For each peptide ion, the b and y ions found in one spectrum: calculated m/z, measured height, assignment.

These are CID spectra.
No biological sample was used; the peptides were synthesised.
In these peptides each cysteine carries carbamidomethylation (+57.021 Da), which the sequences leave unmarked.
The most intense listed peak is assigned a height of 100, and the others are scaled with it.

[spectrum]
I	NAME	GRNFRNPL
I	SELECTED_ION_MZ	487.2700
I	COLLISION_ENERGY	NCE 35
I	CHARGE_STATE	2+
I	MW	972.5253
M/Z | height | assignment
--- | --- | ---
214.130 | 7 | b2
229.155 | 37 | y2
316.175 | 56 | b5^2+
328.173 | 7 | b3
343.198 | 9 | y3
373.196 | 100 | b6^2+
421.723 | 7 | b7^2+
458.759 | 9 | y7^2+
475.241 | 6 | b4
499.299 | 6 | y4
631.342 | 9 | b5
646.367 | 15 | y5
760.410 | 28 | y6

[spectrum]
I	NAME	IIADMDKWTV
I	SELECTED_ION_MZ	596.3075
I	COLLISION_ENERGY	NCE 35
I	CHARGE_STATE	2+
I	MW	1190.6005
M/Z | height | assignment
--- | --- | ---
219.134 | 15 | y2
227.175 | 29 | b2
298.213 | 7 | b3
394.205 | 1 | b7^2+
405.213 | 4 | y3
413.239 | 8 | b4
483.223 | 6 | y8^2+
487.244 | 4 | b8^2+
533.308 | 6 | y4
537.768 | 90 | b9^2+
539.766 | 4 | y9^2+
544.280 | 10 | b5
648.335 | 14 | y5
659.307 | 16 | b6
779.376 | 13 | y6
787.402 | 11 | b7
894.403 | 19 | y7
965.440 | 100 | y8
973.481 | 39 | b8
1074.529 | 30 | b9
1078.524 | 3 | y9

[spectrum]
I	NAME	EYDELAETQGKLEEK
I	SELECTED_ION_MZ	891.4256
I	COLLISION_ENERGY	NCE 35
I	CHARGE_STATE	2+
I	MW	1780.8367
M/Z | height | assignment
--- | --- | ---
276.155 | 10 | y2
293.113 | 3 | b2
405.198 | 5 | y3
408.140 | 8 | b3
518.282 | 23 | y4
537.183 | 5 | b4
566.796 | 1 | y10^2+
623.338 | 13 | y11^2+
632.788 | 16 | b11^2+
646.377 | 8 | y5
650.267 | 7 | b5
687.859 | 33 | y12^2+
703.398 | 53 | y6
721.304 | 12 | b6
745.373 | 24 | y13^2+
753.852 | 4 | b13^2+
818.373 | 4 | b14^2+
826.904 | 32 | y14^2+
831.457 | 18 | y7
850.346 | 9 | b7
932.505 | 68 | y8
951.394 | 3 | b8
1061.547 | 63 | y9
1079.453 | 7 | b9
1132.584 | 100 | y10
1136.474 | 4 | b10
1245.668 | 32 | y11
1264.569 | 5 | b11
1374.711 | 5 | y12
1377.653 | 9 | b12
1489.738 | 9 | y13
1506.696 | 22 | b13
1635.738 | 12 | b14

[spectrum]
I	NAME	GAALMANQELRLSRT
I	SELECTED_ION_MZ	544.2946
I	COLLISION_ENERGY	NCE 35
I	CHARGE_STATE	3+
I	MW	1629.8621
M/Z | height | assignment
--- | --- | ---
200.103 | 5 | b3
313.187 | 8 | b4
316.696 | 3 | y5^2+
363.199 | 2 | y3
373.238 | 5 | y6^2+
437.759 | 4 | y7^2+
444.228 | 12 | b5
476.283 | 3 | y4
501.788 | 32 | y8^2+
515.265 | 5 | b6
558.810 | 13 | y9^2+
578.301 | 2 | b11^2+
594.328 | 40 | y10^2+
634.843 | 2 | b12^2+
659.848 | 100 | y11^2+
678.359 | 2 | b13^2+
716.390 | 27 | y12^2+
751.909 | 13 | y13^2+
756.409 | 9 | b14^2+
757.366 | 4 | b8

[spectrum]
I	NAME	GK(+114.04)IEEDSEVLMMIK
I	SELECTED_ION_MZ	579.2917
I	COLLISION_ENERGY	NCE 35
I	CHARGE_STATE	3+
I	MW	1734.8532
M/Z | height | assignment
--- | --- | ---
260.197 | 11 | y2
261.643 | 13 | y4^2+
271.650 | 5 | b4^2+
300.167 | 13 | b2
318.185 | 7 | y5^2+
336.172 | 1 | b5^2+
367.719 | 13 | y6^2+
391.237 | 20 | y3
393.685 | 5 | b6^2+
413.251 | 20 | b3
432.240 | 11 | y7^2+
437.201 | 14 | b7^2+
475.756 | 7 | y8^2+
501.722 | 33 | b8^2+
522.278 | 72 | y4
533.270 | 10 | y9^2+
542.293 | 49 | b4
551.257 | 100 | b9^2+
597.791 | 6 | y10^2+
607.799 | 42 | b10^2+
635.362 | 70 | y5
662.312 | 10 | y11^2+
671.336 | 14 | b5
673.319 | 20 | b11^2+
718.854 | 42 | y12^2+
734.430 | 59 | y6
738.839 | 30 | b12^2+
786.363 | 20 | b6
795.381 | 57 | b13^2+
839.923 | 6 | y13^2+
863.473 | 14 | y7
873.395 | 10 | b7
950.505 | 2 | y8
1002.437 | 11 | b8
1101.506 | 4 | b9

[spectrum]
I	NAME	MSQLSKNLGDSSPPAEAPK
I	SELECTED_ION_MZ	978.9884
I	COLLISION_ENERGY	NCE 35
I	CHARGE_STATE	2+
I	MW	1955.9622
M/Z | height | assignment
--- | --- | ---
315.203 | 9 | y3
347.138 | 5 | b3
442.230 | 2 | y9^2+
444.245 | 6 | y4
460.222 | 7 | b4
515.282 | 4 | y5
547.254 | 11 | b5
581.282 | 5 | b11^2+
612.335 | 7 | y6
673.324 | 1 | b13^2+
675.349 | 9 | b6
705.865 | 7 | y14^2+
709.388 | 97 | y7
749.381 | 12 | y15^2+
757.369 | 2 | b15^2+
789.392 | 20 | b7
796.420 | 27 | y8
805.923 | 13 | y16^2+
857.409 | 3 | b17^2+
869.952 | 3 | y17^2+
883.452 | 100 | y9
902.476 | 34 | b8
905.936 | 2 | b18^2+
913.468 | 6 | y18^2+
959.498 | 5 | b9
998.479 | 14 | y10
1055.500 | 71 | y11
1074.525 | 72 | b10
1161.557 | 8 | b11
1168.584 | 33 | y12
1248.589 | 45 | b12
1282.627 | 77 | y13
1345.642 | 4 | b13
1410.722 | 18 | y14
1442.694 | 1 | b14
1497.754 | 27 | y15
1513.732 | 6 | b15
1610.838 | 4 | y16
1642.774 | 24 | b16
1713.811 | 33 | b17

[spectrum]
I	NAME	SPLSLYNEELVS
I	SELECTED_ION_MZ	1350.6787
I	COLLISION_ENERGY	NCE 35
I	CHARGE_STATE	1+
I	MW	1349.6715
M/Z | height | assignment
--- | --- | ---
498.292 | 1 | b5
661.356 | 3 | b6
690.330 | 1 | y6
775.398 | 2 | b7
853.394 | 1 | y7
904.441 | 7 | b8
1033.484 | 12 | b9
1146.568 | 28 | b10
1245.636 | 100 | b11

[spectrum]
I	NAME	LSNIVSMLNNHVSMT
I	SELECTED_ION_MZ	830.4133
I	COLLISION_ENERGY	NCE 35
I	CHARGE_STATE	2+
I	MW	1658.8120
M/Z | height | assignment
--- | --- | ---
251.106 | 2 | y2
315.166 | 9 | b3
338.138 | 2 | y3
401.679 | 3 | y7^2+
428.250 | 15 | b4
437.206 | 4 | y4
527.319 | 21 | b5
574.265 | 5 | y5
612.314 | 7 | b11^2+
614.351 | 8 | b6
616.792 | 1 | y11^2+
661.848 | 10 | b12^2+
673.334 | 2 | y12^2+
688.308 | 15 | y6
705.364 | 29 | b13^2+
730.355 | 5 | y13^2+
745.391 | 14 | b7
770.884 | 66 | b14^2+
773.871 | 4 | y14^2+
802.351 | 51 | y7
858.475 | 18 | b8
915.435 | 42 | y8
972.518 | 6 | b9
1046.476 | 26 | y9
1086.561 | 4 | b10
1133.508 | 100 | y10
1223.620 | 14 | b11
1232.576 | 48 | y11
1322.688 | 22 | b12
1345.660 | 4 | y12
1409.721 | 15 | b13

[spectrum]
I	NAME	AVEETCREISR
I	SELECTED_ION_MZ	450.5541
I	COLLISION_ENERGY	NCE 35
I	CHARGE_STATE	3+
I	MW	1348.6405
M/Z | height | assignment
--- | --- | ---
171.113 | 100 | b2
175.119 | 2 | y1
262.151 | 9 | y2
300.155 | 12 | b3
330.693 | 10 | y5^2+
375.235 | 10 | y3
410.708 | 29 | y6^2+
423.692 | 14 | b7^2+
429.198 | 16 | b4
461.232 | 50 | y7^2+
488.214 | 14 | b8^2+
504.278 | 7 | y4
525.753 | 79 | y8^2+
530.246 | 8 | b5
544.756 | 7 | b9^2+
588.272 | 6 | b10^2+
590.275 | 9 | y9^2+
639.809 | 26 | y10^2+
660.379 | 1 | y5
690.276 | 1 | b6

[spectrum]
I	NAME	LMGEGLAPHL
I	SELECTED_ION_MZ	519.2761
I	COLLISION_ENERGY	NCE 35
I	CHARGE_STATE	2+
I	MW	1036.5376
M/Z | height | assignment
--- | --- | ---
245.132 | 23 | b2
269.161 | 9 | y2
302.153 | 4 | b3
366.214 | 23 | y3
368.703 | 2 | y7^2+
397.214 | 3 | y8^2+
431.196 | 19 | b4
437.251 | 48 | y4
453.729 | 14 | b9^2+
462.734 | 17 | y9^2+
488.217 | 6 | b5
550.335 | 9 | y5
601.301 | 27 | b6
607.356 | 32 | y6
672.339 | 10 | b7
736.399 | 6 | y7
793.420 | 100 | y8
906.450 | 2 | b9
924.461 | 5 | y9

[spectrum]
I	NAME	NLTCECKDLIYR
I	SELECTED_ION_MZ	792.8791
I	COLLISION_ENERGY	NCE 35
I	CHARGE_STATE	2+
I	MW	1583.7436
M/Z | height | assignment
--- | --- | ---
228.134 | 2 | b2
329.182 | 4 | b3
338.182 | 15 | y2
451.266 | 12 | y3
484.255 | 2 | y7^2+
489.213 | 1 | b4
548.776 | 1 | y8^2+
564.350 | 55 | y4
618.255 | 4 | b5
628.792 | 25 | y9^2+
679.377 | 100 | y5
735.858 | 27 | y11^2+
778.286 | 3 | b6
807.472 | 13 | y6
906.381 | 3 | b7
967.503 | 35 | y7
1021.408 | 32 | b8
1096.546 | 25 | y8
1134.492 | 8 | b9
1247.576 | 11 | b10
1256.576 | 30 | y9
1357.624 | 24 | y10
1410.639 | 5 | b11